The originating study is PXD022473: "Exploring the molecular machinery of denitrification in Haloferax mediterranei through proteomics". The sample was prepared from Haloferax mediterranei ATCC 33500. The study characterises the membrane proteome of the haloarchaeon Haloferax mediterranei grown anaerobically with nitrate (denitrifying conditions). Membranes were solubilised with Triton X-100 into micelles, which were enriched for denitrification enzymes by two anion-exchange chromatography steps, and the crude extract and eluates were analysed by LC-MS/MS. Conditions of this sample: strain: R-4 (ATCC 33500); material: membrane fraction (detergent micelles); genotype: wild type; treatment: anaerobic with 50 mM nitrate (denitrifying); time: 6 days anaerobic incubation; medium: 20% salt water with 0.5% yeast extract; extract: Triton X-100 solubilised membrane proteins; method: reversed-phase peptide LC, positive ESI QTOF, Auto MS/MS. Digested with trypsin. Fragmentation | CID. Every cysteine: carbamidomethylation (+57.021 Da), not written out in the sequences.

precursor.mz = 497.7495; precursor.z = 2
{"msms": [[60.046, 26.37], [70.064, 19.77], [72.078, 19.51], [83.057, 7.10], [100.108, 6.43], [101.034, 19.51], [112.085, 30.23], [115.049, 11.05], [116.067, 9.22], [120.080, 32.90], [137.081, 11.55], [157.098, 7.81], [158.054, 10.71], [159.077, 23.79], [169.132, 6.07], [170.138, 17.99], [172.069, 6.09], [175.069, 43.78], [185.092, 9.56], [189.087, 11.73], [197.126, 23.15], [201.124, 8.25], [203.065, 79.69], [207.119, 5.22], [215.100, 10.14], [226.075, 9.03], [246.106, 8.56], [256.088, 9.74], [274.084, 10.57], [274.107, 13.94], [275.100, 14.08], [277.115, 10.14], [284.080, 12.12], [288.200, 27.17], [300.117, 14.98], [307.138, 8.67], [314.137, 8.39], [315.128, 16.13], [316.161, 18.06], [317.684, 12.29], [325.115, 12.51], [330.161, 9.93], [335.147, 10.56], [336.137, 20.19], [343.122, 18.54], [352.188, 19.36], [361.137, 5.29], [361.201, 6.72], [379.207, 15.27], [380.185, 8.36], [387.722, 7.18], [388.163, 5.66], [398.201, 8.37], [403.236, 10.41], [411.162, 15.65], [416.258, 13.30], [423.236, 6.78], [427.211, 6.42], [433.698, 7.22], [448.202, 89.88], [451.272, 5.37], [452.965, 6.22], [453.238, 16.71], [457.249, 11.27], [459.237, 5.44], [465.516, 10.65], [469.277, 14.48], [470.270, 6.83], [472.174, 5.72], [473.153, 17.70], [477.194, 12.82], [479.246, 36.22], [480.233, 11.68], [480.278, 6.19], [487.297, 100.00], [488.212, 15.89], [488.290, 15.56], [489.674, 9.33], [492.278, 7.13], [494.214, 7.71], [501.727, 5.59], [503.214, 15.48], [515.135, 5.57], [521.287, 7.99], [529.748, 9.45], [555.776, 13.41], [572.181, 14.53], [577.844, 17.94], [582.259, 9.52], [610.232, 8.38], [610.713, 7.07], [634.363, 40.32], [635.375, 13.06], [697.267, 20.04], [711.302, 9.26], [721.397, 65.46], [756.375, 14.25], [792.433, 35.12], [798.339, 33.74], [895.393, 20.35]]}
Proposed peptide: SDASFAQLR
ID confidence: 0.99
Lower-ranked matches: none found
Error: -3.5 ppm | Intensity explained: 34% | Neutral mass: 993.484 Da
What each peak is:
288.200 y2+
416.258 y3+
487.297 y4+
634.363 y5+
317.684 y5++
721.397 y6+
361.201 y6++
792.433 y7+
203.065 b2+
274.107 b3+
361.137 b4+
470.270 y4-NH3+
387.722 y7-H2O++
256.088 b3-H2O+
343.122 b4-H2O+
175.069 a2+
246.106 a3+
112.085 imm. R-NH3
120.080 imm. F